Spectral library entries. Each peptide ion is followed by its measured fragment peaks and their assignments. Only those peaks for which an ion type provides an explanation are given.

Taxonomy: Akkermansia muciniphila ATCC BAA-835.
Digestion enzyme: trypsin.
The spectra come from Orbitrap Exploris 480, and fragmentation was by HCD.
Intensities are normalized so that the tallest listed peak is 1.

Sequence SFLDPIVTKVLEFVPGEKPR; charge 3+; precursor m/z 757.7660
102.055 0.106 (immonium E);
120.081 0.666 (immonium F);
175.119 0.134 (y1);
207.113 0.878 (a2);
235.108 0.579 (b2);
326.171 0.112 (internal LDP);
342.195 0.356 (y6++);
348.193 0.101 (b3);
463.217 0.102 (b4);
586.340 0.088 (y5);
683.384 1.000 (y6);
782.454 0.102 (y7);
905.037 0.080 (y16++);
929.536 0.110 (y8);
1058.565 0.113 (y9);
1059.574 0.149 (y9 13C);
1171.638 0.130 (y10);
1270.726 0.084 (y11);
1271.724 0.128 (y11 13C)
Conf.: very high, 99%

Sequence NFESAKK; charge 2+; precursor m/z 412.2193
101.107 0.065 (immonium K);
102.055 0.080 (immonium E);
120.081 0.362 (immonium F);
129.102 1.000 (y1-H2O);
130.087 0.064 (y1-NH3);
147.113 0.081 (y1);
234.124 0.496 (a2);
245.093 0.043 (b2-NH3);
262.119 0.087 (b2);
275.208 0.065 (y2);
287.173 0.044 (internal SAK);
346.245 0.039 (y3);
355.197 0.117 (y6++);
391.163 0.036 (b3);
403.216 0.132 (prec-H2O++);
416.214 0.027 (internal ESAK);
433.277 0.300 (y4);
544.308 0.196 (y5-H2O);
545.299 0.045 (y5-NH3);
562.319 0.589 (y5);
709.387 0.221 (y6)
Conf.: very high, 99%

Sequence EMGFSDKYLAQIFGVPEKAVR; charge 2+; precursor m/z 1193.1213
120.081 0.104 (immonium F);
175.119 0.170 (y1);
318.111 0.052 (b3);
331.159 0.052 (internal SDK);
345.224 0.109 (y3);
447.170 0.059 (b4-H2O);
473.319 0.141 (y4);
534.199 0.046 (b5-H2O);
649.232 0.034 (b6-H2O);
667.237 0.056 (b6);
682.386 0.045 (y6-NH3);
699.415 0.972 (y6);
795.333 0.092 (b7);
798.487 0.062 (y7);
855.506 0.362 (y8);
860.003 0.185 (y15++);
860.503 0.248 (y15++ 13C);
917.520 0.034 (y16++);
940.384 0.152 (b8-H2O);
958.396 0.246 (b8);
961.033 0.066 (y17++);
961.532 0.090 (y17++ 13C);
1002.574 0.563 (y9);
1053.473 0.054 (b9-H2O);
1071.482 0.195 (b9);
1115.658 0.282 (y10);
1142.519 0.131 (b10);
1184.111 0.376 (prec-H2O++);
1184.614 1.000 (prec-NH3++);
1243.717 0.307 (y11);
1270.579 0.080 (b11);
1314.755 0.473 (y12);
1383.675 0.083 (b12);
1427.838 0.315 (y13);
1530.744 0.037 (b13);
1590.902 0.199 (y14)
Conf.: very high, 99%